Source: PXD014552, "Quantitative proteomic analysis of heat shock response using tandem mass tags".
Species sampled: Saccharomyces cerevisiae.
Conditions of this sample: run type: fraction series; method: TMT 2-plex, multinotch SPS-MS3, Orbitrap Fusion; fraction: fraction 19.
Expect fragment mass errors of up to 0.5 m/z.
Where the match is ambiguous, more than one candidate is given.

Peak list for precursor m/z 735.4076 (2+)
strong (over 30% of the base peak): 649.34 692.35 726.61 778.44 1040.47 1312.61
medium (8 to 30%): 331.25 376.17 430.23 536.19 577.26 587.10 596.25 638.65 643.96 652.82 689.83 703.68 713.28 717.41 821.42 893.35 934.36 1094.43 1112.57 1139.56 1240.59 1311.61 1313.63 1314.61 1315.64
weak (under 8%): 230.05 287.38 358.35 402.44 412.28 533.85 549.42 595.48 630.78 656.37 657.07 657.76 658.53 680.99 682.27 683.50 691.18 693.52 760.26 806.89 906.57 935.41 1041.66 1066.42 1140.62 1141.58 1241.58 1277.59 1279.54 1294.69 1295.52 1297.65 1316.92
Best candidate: [TMT6plex]-TVFDELC[Carbamidomethyl]K[TMT6plex] 0.99
Modified residues: a TMT 6/10/11-plex tag on the N-terminus, carbamidomethylation on C7 and a TMT 6/10/11-plex tag on K8
Chemical formula: C60[13C]8H110N12[15N]2O19S
Precursor error: +0.3 ppm
Matched intensity: 58%
Backbone bonds with an ion: 7 of 7
Neutral mass: 1468.801 Da
Peak labels: y1 = 376.17 | y2 = 536.19 | y3 = 649.34 | y4 = 778.44 | y5 = 893.35 | y6 = 1040.47 | y7 = 1139.56 | b1 = 331.25 | b2 = 430.23 | b3 = 577.26 | b4 = 692.35 | b5 = 821.42 | b6 = 934.36 | b7 = 1094.43 | b2-H2O = 412.28 | a3 = 549.42 | a7 = 1066.42 | precursor-H2O^2 = 726.61 | b4 M+1 = 693.52 | b6 M+1 = 935.41 | y6 M+1 = 1041.66 | y7 M+1 = 1140.62